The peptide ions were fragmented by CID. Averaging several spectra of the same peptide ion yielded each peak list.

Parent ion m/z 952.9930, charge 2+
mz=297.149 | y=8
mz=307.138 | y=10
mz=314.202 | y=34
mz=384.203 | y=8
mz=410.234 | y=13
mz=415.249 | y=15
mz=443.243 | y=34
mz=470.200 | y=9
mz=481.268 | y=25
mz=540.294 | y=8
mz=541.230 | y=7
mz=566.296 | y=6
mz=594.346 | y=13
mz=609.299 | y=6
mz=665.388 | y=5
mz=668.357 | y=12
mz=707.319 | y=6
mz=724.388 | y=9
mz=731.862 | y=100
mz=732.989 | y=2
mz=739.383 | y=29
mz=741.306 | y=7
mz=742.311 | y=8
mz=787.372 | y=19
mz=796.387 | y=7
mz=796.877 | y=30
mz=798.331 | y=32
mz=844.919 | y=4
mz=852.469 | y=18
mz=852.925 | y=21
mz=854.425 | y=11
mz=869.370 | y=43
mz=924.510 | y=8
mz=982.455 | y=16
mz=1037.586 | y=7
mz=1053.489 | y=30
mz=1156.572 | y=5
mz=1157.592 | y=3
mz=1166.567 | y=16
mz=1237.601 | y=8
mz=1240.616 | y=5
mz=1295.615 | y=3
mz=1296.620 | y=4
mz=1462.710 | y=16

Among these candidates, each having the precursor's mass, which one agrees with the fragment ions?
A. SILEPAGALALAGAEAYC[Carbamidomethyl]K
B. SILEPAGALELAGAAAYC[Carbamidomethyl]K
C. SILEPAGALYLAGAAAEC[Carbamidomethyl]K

A, i.e. SILEPAGALALAGAEAYC[Carbamidomethyl]K. Matches among the b and y ions: 20 for A, 16 for B and 14 for C.

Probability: 0.99
Labelled peaks: 297.149 -> int(PAGA); 307.138 -> y2; 314.202 -> b3; 410.234 -> int(PAGAL); 415.249 -> a4; 443.243 -> b4; 470.200 -> y3; 481.268 -> int(PAGALA); 540.294 -> b5; 541.230 -> y4; 668.357 -> b7; 731.862 -> y15 2+; 739.383 -> b8; 741.306 -> y6; 787.372 -> y16-H2O 2+; 796.387 -> y16 2+; 798.331 -> y7; 852.469 -> b9; 852.925 -> y17 2+; 869.370 -> y8; 982.455 -> y9; 1053.489 -> y10; 1166.567 -> y11; 1237.601 -> y12; 1462.710 -> y15